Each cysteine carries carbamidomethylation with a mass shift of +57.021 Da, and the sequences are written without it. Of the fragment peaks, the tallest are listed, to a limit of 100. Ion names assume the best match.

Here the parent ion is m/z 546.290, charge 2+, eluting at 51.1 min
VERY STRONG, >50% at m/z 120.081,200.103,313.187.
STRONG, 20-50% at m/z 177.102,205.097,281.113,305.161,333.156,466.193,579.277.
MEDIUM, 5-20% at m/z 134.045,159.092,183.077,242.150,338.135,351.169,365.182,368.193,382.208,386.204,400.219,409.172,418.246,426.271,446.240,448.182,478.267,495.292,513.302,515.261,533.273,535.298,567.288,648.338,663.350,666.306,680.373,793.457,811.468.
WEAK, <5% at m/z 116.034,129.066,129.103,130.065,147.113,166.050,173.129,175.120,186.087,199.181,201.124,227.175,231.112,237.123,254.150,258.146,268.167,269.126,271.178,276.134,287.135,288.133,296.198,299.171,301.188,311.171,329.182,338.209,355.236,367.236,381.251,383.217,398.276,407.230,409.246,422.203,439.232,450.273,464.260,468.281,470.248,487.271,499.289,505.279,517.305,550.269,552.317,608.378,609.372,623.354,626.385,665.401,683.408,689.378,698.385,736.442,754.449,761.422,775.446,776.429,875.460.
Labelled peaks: y(1)-H2O+ (116.034), Imm-F (120.081), GA internal (129.066), y(1)+ (134.045), LS-CO internal (173.129), GF-CO internal (177.102), b(2)-NH3+ (183.077), GAG internal (186.087), IL-CO internal (199.181), b(2)+ (200.103), LS internal (201.124), GF internal (205.097), IL internal (227.175), QI internal (242.150), SLG internal (258.146), AGF internal (276.134), y(2)+ (281.113), LGAG internal (299.171), b(3)+ (313.187), SLGA internal (329.182), GAGF internal (333.156), y(3)+ (338.135), QIL internal (355.236), a(4)+ (398.276), y(4)+ (409.172), b(4)-NH3+ (409.246), b(4)+ (426.271), y(5)-H2O+ (448.182), y(5)+ (466.193), b(5)-H2O+ (495.292), b(5)+ (513.302), y(6)+ (579.277), b(6)-H2O+ (608.378), b(6)+ (626.385), b(7)-H2O+ (665.401), y(7)+ (666.306), b(7)+ (683.408), b(8)-H2O+ (736.442), b(8)+ (754.449), b(9)-H2O+ (793.457), b(9)+ (811.468)
Plausible peptides:
  AQILSLGAGFD [99%]
Modified residues: none
Calculated monoisotopic mass: 1090.5659 Da
Explained intensity: 67%
Cleavages seen: 9 of 10
From protein: tRNA wybutosine-synthesizing protein 4 (LCMT2, O60294)

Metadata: The analysed material came from Homo sapiens. Fragmentation | HCD.